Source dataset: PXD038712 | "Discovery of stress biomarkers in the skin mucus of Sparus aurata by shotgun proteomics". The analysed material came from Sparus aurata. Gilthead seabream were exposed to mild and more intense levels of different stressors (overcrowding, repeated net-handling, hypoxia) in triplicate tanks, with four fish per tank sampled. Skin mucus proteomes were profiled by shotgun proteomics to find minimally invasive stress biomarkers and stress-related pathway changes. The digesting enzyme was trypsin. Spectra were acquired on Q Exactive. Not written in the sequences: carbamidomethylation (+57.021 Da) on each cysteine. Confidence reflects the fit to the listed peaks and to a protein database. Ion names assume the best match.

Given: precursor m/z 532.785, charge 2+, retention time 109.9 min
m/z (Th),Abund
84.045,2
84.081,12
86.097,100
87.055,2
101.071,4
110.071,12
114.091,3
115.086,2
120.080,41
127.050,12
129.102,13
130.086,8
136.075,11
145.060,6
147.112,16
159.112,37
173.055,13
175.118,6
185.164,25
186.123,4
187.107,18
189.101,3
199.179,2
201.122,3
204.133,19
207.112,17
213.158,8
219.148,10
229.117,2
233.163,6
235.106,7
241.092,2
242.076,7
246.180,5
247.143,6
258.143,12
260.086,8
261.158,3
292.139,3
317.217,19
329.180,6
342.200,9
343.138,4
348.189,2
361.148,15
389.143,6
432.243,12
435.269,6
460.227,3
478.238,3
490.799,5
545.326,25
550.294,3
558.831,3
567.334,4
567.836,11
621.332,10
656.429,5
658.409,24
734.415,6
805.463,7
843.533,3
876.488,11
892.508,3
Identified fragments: 84.08 -> Imm-K-NH3, 86.10 -> Imm-L/I, 120.08 -> Imm-F, 129.10 -> y1-H2O, 130.09 -> y1-NH3, 145.06 -> a2, 147.11 -> y1, 173.06 -> b2, 186.12 -> y2-H2O, 187.11 -> y2-NH3, 201.12 -> int. LD-CO, 204.13 -> y2, 207.11 -> int. SF-CO, 229.12 -> int. LD, 233.16 -> int. FI-CO, 235.11 -> int. SF, 242.08 -> b3-H2O, 260.09 -> b3, 261.16 -> int. FI, 317.22 -> y3, 342.20 -> int. ILD, 348.19 -> int. SFI, 389.14 -> b4-H2O, 432.24 -> y4, 545.33 -> y5, 658.41 -> y6, 892.51 -> y8
Call: GDSFILDLGK (0.99)
Share of listed intensity explained: 59%
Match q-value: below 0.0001
Stretches of unproven order: G1-D2